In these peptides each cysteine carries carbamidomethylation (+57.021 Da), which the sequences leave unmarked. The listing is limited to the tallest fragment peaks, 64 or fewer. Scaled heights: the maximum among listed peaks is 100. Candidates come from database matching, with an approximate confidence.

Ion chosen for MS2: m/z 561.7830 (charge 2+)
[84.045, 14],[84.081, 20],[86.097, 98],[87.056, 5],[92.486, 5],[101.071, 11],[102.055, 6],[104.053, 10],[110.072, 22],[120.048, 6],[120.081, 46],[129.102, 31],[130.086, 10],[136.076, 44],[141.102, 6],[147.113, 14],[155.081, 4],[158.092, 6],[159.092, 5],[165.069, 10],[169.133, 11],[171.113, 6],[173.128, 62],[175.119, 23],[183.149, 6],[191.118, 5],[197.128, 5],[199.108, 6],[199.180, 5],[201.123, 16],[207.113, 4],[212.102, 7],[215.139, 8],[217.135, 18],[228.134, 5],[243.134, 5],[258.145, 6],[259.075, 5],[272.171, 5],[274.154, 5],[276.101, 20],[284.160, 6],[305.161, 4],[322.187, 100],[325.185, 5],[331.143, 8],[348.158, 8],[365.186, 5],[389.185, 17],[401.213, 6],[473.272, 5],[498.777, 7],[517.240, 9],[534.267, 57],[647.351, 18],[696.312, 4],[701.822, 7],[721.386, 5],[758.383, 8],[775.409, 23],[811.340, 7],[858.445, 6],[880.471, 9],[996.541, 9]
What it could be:
1. SLM[+15.9949]QLPDFR (confidence 99%)
Modifications: oxidation on M3 | Elemental formula: C49H79N13O15S | Matched intensity: 60% | Backbone bonds with an ion: 6 of 8 | Residues the ladder does not order: S1-L2, P6-D7
Ion assignments:
[84.045, 14] imm. Q-NH3,[84.081, 20] ?,[86.097, 98] imm. L/I,[87.056, 5] ?,[92.486, 5] ?,[101.071, 11] imm. Q,[102.055, 6] ?,[104.053, 10] imm. M,[110.072, 22] ?,[120.048, 6] ?,[120.081, 46] imm. F,[129.102, 31] ?,[130.086, 10] ?,[136.076, 44] ?,[141.102, 6] ?,[147.113, 14] ?,[155.081, 4] ?,[158.092, 6] y1-NH3,[159.092, 5] ?,[165.069, 10] ?,[169.133, 11] ?,[171.113, 6] ?,[173.128, 62] a2,[175.119, 23] y1,[183.149, 6] ?,[191.118, 5] ?,[197.128, 5] ?,[199.108, 6] ?,[199.180, 5] ?,[201.123, 16] b2,[207.113, 4] ?,[212.102, 7] ?,[215.139, 8] ?,[217.135, 18] ?,[228.134, 5] ?,[243.134, 5] ?,[258.145, 6] ?,[259.075, 5] ?,[272.171, 5] ?,[274.154, 5] ?,[276.101, 20] int(M[+15.9949]Q),[284.160, 6] b3-CH4SO,[305.161, 4] y2-NH3,[322.187, 100] y2,[325.185, 5] ?,[331.143, 8] ?,[348.158, 8] b3,[365.186, 5] ?,[389.185, 17] int(LM[+15.9949]Q),[401.213, 6] ?,[473.272, 5] ?,[498.777, 7] ?,[517.240, 9] y4-NH3,[534.267, 57] y4,[647.351, 18] y5,[696.312, 4] ?,[701.822, 7] ?,[721.386, 5] ?,[758.383, 8] y6-NH3,[775.409, 23] y6,[811.340, 7] ?,[858.445, 6] y7-CH4SO,[880.471, 9] ?,[996.541, 9] ?

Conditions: In terms of species, the sample is from Dicentrarchus labrax. Sample conditions: material: liver; time: 85 days of feeding. Enzymatic digestion was performed using trypsin. Acquired on Q Exactive.